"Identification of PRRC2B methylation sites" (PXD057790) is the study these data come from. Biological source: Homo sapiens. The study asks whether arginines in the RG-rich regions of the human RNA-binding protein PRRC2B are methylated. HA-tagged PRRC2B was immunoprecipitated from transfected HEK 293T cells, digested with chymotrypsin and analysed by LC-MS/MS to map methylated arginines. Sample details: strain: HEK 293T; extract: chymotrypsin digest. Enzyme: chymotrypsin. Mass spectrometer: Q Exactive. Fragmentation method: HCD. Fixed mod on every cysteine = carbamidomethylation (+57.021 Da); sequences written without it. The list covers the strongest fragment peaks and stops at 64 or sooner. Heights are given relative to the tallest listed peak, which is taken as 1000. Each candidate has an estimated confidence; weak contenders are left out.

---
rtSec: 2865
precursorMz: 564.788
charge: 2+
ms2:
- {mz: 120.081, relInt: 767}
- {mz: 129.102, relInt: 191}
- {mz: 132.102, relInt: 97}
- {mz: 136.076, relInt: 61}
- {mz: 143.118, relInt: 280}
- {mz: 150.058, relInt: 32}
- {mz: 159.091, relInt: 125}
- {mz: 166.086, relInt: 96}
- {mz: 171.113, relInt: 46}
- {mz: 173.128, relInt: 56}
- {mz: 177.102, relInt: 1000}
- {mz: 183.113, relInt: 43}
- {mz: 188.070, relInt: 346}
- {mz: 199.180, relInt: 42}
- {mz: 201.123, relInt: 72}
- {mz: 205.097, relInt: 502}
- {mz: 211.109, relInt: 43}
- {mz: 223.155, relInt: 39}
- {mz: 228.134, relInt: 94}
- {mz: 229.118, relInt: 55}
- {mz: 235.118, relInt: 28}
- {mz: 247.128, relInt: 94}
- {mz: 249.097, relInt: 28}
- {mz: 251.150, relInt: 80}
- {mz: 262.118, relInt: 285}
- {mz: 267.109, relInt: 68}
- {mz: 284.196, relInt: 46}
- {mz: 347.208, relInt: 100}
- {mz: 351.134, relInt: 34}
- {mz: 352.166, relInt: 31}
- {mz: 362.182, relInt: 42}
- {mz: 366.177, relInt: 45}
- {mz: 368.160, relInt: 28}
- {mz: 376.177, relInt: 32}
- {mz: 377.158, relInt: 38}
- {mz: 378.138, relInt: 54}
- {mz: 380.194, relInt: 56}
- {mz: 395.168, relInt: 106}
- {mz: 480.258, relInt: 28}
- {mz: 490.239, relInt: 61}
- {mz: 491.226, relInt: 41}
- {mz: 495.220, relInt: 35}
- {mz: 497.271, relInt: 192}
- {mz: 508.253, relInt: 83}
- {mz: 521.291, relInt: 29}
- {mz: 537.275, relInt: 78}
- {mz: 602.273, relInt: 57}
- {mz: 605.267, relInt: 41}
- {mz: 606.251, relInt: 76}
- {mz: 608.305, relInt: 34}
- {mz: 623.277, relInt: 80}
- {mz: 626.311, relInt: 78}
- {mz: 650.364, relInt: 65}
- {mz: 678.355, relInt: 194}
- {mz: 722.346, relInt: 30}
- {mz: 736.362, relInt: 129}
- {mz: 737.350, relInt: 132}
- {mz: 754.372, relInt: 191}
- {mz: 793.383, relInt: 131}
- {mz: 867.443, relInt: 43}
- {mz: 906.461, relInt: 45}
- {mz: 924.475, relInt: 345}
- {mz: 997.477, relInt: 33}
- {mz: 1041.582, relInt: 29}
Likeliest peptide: GFGIQEHIDL, probability 99%
Molecular formula: C51H77N13O16
Theoretical neutral mass: 1127.5611 Da
Matched intensity: 67%
Bonds covered: 7 of 9
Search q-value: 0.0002
Source protein: Large ribosomal subunit protein uL5 (RPL11, P62913)
Protein positions: 106-115
Taxon: Homo sapiens
Precursor neutral mass: 1127.561 Da
Fragment annotation:
132.102,y(1)
247.128,y(2)
497.271,y(4)
626.311,y(5)
754.372,y(6)
924.475,y(8)
205.097,b(2)
262.118,b(3)
997.477,b(9)
229.118,y(2)-H2O
608.305,y(5)-H2O
736.362,y(6)-H2O
737.350,y(6)-NH3
906.461,y(8)-H2O
376.177,b(7)-H2O^2
490.239,b(9)-H2O^2
177.102,a(2)
143.118,int(GI-CO)
171.113,int(GI)
223.155,int(HI-CO)
249.097,int(EH-H2O)
251.150,int(HI)
267.109,int(EH)
362.182,int(EHI-H2O)
366.177,int(HID)
377.158,int(QEH-H2O)
380.194,int(EHI)
395.168,int(QEH)
495.220,int(EHID)
508.253,int(IQEH)
120.081,imm. F